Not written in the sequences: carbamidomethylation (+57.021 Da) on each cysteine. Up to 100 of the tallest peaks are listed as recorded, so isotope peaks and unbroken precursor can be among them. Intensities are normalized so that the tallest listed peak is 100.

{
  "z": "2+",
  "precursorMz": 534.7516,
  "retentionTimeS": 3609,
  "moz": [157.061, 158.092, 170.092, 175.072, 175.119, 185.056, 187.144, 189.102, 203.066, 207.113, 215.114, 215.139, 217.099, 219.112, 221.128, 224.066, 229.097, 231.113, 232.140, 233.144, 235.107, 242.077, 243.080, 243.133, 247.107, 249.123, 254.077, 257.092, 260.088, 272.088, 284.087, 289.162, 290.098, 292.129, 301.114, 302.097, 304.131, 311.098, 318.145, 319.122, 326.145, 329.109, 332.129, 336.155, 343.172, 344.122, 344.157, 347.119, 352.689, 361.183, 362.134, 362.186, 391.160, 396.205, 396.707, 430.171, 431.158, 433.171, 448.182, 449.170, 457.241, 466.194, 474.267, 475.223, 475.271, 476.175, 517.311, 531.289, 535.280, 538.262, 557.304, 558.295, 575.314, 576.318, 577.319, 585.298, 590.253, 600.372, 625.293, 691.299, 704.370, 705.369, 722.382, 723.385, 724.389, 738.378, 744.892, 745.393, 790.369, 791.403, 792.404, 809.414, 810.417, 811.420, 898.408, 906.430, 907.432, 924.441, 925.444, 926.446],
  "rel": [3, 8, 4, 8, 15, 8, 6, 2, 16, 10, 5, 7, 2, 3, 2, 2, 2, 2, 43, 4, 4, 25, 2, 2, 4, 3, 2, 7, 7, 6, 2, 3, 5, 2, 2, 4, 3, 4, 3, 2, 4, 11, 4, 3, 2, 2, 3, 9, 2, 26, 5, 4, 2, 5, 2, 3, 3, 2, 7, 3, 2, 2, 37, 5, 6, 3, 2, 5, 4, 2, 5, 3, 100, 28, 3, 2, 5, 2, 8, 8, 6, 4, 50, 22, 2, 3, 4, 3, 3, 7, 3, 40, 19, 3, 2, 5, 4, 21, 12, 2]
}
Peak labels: 175.119 is y1, 232.140 is y2, 361.183 is y3, 474.267 is y4, 575.314 is y5, 722.382 is y6, 809.414 is y7, 924.441 is y8, 260.088 is b3, 347.119 is b4, 158.092 is y1-NH3, 215.114 is y2-NH3, 343.172 is y3-H2O, 344.157 is y3-NH3, 457.241 is y4-NH3, 557.304 is y5-H2O, 704.370 is y6-H2O, 352.689 is y6-H2O++, 791.403 is y7-H2O, 396.205 is y7-H2O++, 906.430 is y8-H2O, 242.077 is b3-H2O, 329.109 is b4-H2O, 476.175 is b5-H2O, 319.122 is a4, 175.072 is SD-CO internal, 185.056 is SD-H2O internal, 187.144 is TL-CO internal, 203.066 is SD internal, 207.113 is SF-CO internal, 215.139 is TL internal, 217.099 is SF-H2O internal, 221.128 is FT-CO internal, 231.113 is FT-H2O internal, 235.107 is SF internal, 243.133 is LE internal, 249.123 is FT internal, 272.088 is SDS-H2O internal, 290.098 is SDS internal, 318.145 is SFT-H2O internal, 336.155 is SFT internal, 233.144 is y2 iso1, 243.080 is b3-H2O iso1, 362.186 is y3 iso1, 396.707 is y7-H2O++ iso1, 475.271 is y4 iso1, 576.318 is y5 iso1, 577.319 is y5 iso2, 705.369 is y6-H2O iso1, 723.385 is y6 iso1, 724.389 is y6 iso2, 792.404 is y7-H2O iso1, 810.417 is y7 iso1, 811.420 is y7 iso2, 907.432 is y8-H2O iso1, 925.444 is y8 iso1, 926.446 is y8 iso2
Plausible peptides:
#1 GSDSFTLEGR (prob. 99%)
Modifications: none
Calculated monoisotopic mass: 1067.4884 Da
Precursor error: +0.3 ppm
Explained intensity: 81%
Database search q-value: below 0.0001
Order not fixed by the main ion series: G1-S2

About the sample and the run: The study's record names Alteromonas macleodii and Ruegeria pomeroyi DSS-3. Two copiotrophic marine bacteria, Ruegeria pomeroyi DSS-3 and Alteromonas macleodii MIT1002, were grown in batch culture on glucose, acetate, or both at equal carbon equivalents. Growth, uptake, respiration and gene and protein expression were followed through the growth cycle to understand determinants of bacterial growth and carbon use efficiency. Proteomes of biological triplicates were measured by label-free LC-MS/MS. The peptides result from digestion with trypsin. The experiment used Orbitrap Fusion as its mass spectrometer.